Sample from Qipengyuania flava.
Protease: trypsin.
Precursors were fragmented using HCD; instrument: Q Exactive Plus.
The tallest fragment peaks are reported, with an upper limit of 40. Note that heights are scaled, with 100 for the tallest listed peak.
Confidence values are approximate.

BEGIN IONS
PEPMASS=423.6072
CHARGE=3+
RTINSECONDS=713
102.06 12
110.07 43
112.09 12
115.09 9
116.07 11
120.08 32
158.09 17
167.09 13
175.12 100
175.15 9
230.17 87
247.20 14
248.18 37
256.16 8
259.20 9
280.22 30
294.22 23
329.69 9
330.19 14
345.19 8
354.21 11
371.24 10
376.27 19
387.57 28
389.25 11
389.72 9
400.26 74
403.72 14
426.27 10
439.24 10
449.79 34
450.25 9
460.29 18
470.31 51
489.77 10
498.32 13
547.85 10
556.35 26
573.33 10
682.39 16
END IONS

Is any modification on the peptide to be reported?
Yes: a TMT 6/10/11-plex tag on the N-terminus and a TMT 6/10/11-plex tag on K1.

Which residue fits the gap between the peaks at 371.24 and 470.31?
Gap of 99.07 observed, consistent with residue mass 99.07 for valine (V).

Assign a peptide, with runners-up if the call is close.
1. [+229.1629]-K[+229.1629]PDVPVR (almost certain)

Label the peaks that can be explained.
175.12 [y1]; 230.17 [tag ion]; 400.26 [b3++]; 470.31 [y4]; 449.79 [b4++]; 294.22 [b1++]; 158.09 [y1-NH3]; 682.39 [y6]; 498.32 [b5++]; 112.09 [immonium R-NH3]; 354.21 [y3-NH3]; 371.24 [y3]; 547.85 [b6++]

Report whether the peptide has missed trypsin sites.
Count: 0.

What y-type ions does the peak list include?
y1, y3, y4 and y6.